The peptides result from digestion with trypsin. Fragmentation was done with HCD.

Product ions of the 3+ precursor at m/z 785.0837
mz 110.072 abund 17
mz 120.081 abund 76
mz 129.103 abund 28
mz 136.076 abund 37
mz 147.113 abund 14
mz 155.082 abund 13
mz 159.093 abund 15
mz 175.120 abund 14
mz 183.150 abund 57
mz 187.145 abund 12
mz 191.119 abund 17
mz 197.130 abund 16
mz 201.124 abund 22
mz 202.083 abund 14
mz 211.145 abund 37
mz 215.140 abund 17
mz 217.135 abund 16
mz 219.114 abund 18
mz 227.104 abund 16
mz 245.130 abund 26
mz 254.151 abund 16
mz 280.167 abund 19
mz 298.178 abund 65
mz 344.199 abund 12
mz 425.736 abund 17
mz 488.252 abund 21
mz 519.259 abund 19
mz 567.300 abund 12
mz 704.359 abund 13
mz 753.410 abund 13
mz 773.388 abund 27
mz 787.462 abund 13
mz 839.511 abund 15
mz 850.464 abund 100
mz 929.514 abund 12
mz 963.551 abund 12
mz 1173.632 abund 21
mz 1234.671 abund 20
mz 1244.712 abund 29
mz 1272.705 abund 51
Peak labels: y8 = 850.464; immonium F = 120.081; immonium Y = 136.076; y1-H2O = 129.103; internal PGVYA = 488.252; y12 = 1234.671; b5 = 519.259; b2 = 219.114; y8++ = 425.736; a2 = 191.119; immonium H = 110.072; internal VPG = 254.151; y1 = 147.113; y7 = 753.410; internal PGPMLA = 567.300; y9 = 963.551
Plausible peptides:
1. FASNVPGVYAIGDVIPGPMLAHK (probable)
Mods: none | Chemical formula: C109H169N27O29S | Theoretical neutral mass: 2352.2300 Da | Error: -0.3 ppm | Matched intensity: 44% | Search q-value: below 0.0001